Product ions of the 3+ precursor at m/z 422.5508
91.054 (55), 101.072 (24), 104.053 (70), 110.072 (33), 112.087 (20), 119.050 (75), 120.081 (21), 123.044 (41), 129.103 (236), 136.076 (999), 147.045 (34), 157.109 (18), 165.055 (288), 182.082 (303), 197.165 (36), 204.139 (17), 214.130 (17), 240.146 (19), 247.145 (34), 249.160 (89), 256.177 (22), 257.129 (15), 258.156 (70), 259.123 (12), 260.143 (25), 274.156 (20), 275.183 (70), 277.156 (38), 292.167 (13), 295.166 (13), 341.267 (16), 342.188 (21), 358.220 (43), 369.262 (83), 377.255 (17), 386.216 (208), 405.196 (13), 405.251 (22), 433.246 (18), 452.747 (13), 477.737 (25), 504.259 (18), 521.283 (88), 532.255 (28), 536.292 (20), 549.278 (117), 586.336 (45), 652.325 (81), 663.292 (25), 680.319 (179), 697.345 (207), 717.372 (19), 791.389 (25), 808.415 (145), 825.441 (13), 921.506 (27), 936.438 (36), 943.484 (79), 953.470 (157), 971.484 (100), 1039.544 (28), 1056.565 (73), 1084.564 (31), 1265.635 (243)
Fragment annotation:
136.076 immonium Y
182.082 y1+
1265.635 parent+
386.216 b3+
680.319 b5+
953.470 b7-H2O+
808.415 b6+
549.278 b4+
971.484 b7+
521.283 a4+
652.325 a5+
943.484 a7+
1056.565 a8+
104.053 immonium M
258.156 b2+
358.220 a3+
277.156 y2-H2O+
1084.564 b8+
532.255 b4-NH3+
791.389 b6-NH3+
663.292 b5-NH3+
260.143 internal-MK
101.072 immonium Q
405.251 internal-KYL
112.087 immonium R-NH3
536.292 internal-MKYL
717.372 y5+
240.146 b2-H2O+
295.166 y2+
292.167 internal-KY
Candidate sequences:
1) RTQYMKYLY (prob. 99%)
PTMs: none
Elemental formula: C59H88N14O15S
Theoretical neutral mass: 1264.6274 Da
Intensity explained: 66%
Backbone bonds with an ion: 7 of 8
Observed mass: 1264.631 Da
Residues whose order the peaks leave open: R1-T2

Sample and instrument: Taxon: Homo sapiens. The sample: extract: MHC class I immunoprecipitated peptides. Prep note: protease digestion skipped. Spectrometer: orbitrap.